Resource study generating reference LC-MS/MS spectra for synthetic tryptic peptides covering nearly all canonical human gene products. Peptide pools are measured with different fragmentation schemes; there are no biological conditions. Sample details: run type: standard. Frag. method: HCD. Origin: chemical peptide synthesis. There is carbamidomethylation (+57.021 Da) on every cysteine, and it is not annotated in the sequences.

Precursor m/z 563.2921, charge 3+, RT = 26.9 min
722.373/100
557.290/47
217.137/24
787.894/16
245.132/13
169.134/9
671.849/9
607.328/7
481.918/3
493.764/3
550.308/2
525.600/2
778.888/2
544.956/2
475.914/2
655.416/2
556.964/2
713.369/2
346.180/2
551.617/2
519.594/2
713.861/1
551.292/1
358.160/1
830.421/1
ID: LMTENIRPNACQIK
Assignment confidence: secure, 99%
Theoretical neutral mass: 1686.8545 Da
Precursor error: -0.0 ppm
Matched intensity: 91%
Precursor neutral mass: 1686.854 Da
Assignments: 217.137 a2, 245.132 b2, 346.180 b3, 481.918 y12(3+), 493.764 y8(2+), 525.600 y13(3+), 550.308 y9(2+), 557.290 prec-18(3+), 607.328 y10(2+), 671.849 y11(2+), 713.369 y12-18(2+), 713.861 y12-17(2+), 722.373 y12(2+), 778.888 y13-18(2+), 787.894 y13(2+), 830.421 y7